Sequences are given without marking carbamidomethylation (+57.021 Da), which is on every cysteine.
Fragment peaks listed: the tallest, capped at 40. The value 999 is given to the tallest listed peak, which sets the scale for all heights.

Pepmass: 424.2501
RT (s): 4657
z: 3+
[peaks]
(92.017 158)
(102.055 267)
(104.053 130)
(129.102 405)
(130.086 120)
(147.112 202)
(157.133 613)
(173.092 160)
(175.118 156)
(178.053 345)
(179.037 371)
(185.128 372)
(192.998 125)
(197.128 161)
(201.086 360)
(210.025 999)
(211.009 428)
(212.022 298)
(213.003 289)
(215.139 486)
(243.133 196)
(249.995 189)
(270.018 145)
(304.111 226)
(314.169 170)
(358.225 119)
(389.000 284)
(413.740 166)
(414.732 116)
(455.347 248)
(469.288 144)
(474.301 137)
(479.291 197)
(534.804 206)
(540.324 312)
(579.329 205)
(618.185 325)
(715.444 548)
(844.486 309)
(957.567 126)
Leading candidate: LAELEGALQKAK [confident, 99%]
Mods: none
Calculated mass: 1269.7293 Da
Order not shown by the fragments: G6-L8, Q9-A11
Matched peaks: immonium E (102.055) | y1-H2O+ (129.102) | y1-NH3+ (130.086) | y1+ (147.112) | a2+ (157.133) | b2+ (185.128) | b3+ (314.169) | y7++ (358.225) | y8-H2O++ (413.740) | y4+ (474.301) | y9++ (479.291) | y10-H2O++ (534.804) | y11++ (579.329) | y7+ (715.444) | y8+ (844.486) | y9+ (957.567)

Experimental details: The study's record names Homo sapiens and Mus musculus. The digest was prepared with trypsin. Note that the instrument was Q Exactive.